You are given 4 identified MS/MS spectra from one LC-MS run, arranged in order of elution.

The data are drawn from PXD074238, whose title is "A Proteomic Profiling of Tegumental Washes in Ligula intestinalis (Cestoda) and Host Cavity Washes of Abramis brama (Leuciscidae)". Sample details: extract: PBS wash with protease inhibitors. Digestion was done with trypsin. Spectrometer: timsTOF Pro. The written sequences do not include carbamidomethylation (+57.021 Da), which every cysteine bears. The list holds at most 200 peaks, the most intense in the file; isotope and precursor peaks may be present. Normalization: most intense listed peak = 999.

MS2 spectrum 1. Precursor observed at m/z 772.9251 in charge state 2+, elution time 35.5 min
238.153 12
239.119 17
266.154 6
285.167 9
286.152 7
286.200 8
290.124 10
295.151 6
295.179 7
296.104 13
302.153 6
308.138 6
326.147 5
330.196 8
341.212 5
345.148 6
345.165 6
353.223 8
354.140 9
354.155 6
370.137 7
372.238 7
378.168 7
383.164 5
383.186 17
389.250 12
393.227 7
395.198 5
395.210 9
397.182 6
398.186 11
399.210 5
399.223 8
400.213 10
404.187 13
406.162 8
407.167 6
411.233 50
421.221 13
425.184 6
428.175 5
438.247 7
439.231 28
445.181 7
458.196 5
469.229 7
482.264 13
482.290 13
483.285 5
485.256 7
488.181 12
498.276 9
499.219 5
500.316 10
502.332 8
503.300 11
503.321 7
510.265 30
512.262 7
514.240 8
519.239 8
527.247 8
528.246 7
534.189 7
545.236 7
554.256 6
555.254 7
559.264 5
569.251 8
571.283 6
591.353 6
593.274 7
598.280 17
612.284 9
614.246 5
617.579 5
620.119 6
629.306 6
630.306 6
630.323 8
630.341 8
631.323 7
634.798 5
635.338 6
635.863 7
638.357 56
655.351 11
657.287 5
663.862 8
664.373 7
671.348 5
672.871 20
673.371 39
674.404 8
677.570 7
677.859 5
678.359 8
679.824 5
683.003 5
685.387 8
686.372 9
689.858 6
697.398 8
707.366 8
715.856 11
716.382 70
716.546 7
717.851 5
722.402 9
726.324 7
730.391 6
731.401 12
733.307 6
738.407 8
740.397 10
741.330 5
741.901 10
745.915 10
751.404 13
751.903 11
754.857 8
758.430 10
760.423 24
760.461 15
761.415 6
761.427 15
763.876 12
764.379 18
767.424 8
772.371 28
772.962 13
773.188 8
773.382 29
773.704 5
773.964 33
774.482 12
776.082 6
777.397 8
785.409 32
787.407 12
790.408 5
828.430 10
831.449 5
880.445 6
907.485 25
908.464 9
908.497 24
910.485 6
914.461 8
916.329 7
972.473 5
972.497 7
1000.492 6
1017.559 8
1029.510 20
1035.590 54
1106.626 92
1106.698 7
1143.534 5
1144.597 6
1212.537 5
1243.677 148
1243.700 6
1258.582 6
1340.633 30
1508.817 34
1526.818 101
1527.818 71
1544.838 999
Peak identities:
- internal STH, 326.147
- y3, 389.250
- internal STHA, 397.182
- internal FEE, 406.162
- a4, 411.233
- b4-H2O, 421.221
- internal THAK, 438.247
- b4, 439.231
- y4, 502.332
- b5, 510.265
- b11^2+, 635.338
- b6, 638.357
- y11-H2O^2+, 663.862
- y11^2+, 672.871
- y12-H2O^2+, 707.366
- y12^2+, 716.382
- y6, 760.423
- y6 13C, 761.427
- b7-H2O, 767.424
- y7, 907.485
- y7 13C, 908.497
- b8, 914.461
- y8-H2O, 1017.559
- y8, 1035.590
- y9, 1106.626
- y10, 1243.677
- prec, 1544.838
Proposed sequence: LSTHAKFEEILTR - secure, 99%
Another precursor seems to contribute: LAQSNGWGVMVSHR (2+, m/z 771.38): y3 399.210, y4 498.276, b6 571.283, y7 785.409

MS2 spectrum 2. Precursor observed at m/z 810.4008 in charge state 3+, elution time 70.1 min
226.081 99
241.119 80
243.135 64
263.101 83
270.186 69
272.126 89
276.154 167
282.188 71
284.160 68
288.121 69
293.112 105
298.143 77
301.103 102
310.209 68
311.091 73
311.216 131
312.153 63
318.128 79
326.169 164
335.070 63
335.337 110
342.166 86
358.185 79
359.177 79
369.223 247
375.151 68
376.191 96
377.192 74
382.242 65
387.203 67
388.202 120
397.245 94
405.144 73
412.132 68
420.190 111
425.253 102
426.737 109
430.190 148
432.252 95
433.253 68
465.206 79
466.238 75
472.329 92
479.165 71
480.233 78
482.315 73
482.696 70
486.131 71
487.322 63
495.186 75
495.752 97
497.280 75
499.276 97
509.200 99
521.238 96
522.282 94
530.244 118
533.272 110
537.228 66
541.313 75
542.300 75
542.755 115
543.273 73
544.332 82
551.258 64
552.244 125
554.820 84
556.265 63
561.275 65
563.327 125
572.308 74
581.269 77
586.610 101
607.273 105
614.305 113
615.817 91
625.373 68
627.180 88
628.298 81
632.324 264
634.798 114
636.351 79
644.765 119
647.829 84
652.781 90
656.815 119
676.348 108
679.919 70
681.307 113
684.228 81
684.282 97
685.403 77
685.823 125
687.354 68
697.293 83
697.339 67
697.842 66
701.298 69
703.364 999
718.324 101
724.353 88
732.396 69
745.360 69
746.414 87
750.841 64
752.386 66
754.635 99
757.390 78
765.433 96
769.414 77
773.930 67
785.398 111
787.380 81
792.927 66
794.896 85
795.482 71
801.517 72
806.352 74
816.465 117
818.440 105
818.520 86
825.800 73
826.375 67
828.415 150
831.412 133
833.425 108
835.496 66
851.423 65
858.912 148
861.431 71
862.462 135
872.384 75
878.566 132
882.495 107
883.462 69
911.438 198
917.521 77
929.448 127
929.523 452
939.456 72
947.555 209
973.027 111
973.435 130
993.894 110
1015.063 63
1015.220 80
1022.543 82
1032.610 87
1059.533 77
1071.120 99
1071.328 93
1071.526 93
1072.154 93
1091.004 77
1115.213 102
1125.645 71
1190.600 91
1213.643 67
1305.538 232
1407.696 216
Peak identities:
- internal AAE, 272.126
- y2, 276.154
- internal PVI, 310.209
- internal DPV, 312.153
- y4, 432.252
- y5-H2O, 543.273
- internal PFYGS, 552.244
- y11-NH3^2+, 554.820
- y11^2+, 563.327
- y6-H2O, 614.305
- y6, 632.324
- y7, 703.364
- b8-H2O, 911.438
- b8, 929.448
- y9, 929.523
- y11, 1125.645
Proposed sequence: IPFYGSYTEMDPVIIAAEGVEK - probable, 90%

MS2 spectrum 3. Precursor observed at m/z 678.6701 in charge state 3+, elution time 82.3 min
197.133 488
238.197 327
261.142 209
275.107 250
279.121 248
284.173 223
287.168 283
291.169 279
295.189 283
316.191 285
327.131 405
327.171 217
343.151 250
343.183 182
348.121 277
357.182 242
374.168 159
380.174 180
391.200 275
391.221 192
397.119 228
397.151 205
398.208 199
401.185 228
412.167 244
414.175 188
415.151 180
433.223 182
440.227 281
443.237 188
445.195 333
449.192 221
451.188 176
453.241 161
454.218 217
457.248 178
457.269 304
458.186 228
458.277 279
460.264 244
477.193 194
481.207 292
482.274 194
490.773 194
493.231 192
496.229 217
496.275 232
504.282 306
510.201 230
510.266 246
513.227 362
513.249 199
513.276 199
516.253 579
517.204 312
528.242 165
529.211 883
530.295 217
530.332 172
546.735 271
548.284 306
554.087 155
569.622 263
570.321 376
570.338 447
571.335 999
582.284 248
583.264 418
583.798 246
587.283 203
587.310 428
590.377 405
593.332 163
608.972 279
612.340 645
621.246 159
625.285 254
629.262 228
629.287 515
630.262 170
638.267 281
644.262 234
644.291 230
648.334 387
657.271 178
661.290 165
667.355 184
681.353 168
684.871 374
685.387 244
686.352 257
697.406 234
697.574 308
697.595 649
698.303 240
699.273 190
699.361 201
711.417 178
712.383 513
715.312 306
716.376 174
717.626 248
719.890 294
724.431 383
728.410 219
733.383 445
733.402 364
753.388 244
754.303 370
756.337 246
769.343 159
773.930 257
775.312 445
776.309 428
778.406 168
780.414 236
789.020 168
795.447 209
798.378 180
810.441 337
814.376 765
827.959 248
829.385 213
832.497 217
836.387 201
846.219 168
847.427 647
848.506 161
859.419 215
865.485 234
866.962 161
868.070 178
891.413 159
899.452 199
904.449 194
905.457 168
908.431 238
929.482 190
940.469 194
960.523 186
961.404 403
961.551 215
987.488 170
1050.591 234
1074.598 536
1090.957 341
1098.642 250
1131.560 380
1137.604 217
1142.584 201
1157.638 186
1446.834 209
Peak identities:
- y3, 457.248
- b5, 513.227
- y4, 570.321
- b6, 644.262
- b7, 715.312
- y5, 733.383
- b8, 814.376
- y6, 847.427
- y7, 960.523
- b9, 961.404
Proposed sequence: SVDPNMAVM[Oxidation]LLNYLYFK - probable, 90%

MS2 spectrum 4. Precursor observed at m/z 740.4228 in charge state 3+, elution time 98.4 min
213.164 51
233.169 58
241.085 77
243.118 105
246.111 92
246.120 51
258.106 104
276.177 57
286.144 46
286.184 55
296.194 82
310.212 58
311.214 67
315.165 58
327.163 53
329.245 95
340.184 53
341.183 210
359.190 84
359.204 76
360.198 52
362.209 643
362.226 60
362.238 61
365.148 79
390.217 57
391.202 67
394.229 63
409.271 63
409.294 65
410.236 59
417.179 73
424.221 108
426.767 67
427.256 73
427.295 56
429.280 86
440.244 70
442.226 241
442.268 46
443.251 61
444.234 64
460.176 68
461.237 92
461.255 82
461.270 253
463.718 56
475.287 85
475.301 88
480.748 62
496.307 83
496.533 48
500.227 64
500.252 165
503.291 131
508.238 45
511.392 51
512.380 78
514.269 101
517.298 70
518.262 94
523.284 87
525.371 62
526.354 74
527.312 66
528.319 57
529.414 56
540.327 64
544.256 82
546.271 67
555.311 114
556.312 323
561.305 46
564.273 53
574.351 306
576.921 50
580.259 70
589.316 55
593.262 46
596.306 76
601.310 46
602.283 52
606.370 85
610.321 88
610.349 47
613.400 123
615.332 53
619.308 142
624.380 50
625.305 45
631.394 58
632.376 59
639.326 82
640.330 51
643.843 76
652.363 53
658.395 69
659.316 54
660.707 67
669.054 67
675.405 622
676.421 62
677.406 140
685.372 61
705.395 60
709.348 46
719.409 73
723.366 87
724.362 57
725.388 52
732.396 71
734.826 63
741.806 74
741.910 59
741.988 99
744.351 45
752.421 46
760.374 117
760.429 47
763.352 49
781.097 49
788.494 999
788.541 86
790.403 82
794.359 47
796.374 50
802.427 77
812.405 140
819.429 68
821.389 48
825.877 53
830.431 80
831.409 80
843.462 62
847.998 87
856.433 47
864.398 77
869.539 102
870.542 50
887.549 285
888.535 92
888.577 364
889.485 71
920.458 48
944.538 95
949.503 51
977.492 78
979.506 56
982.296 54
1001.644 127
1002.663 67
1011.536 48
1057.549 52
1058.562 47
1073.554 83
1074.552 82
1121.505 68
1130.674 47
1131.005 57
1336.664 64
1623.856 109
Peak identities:
- b3, 246.111
- internal VSQ, 315.165
- b4-H2O, 341.183
- b4, 359.190
- y3, 362.209
- b5-H2O, 442.226
- y4, 461.270
- internal IEQF, 518.262
- b6-H2O, 555.311
- y5, 574.351
- y6, 675.405
- y7, 788.494
- a8, 802.427
- b8-H2O, 812.405
- b8, 830.431
- y8-H2O, 869.539
- y8-H2O 13C, 870.542
- y8, 887.549
- a9, 949.503
- b9, 977.492
- b10-NH3, 1073.554
- b10-NH3 13C, 1074.552
Proposed sequence: SGTITIEQFLEIVLTLVSQK - secure, 99%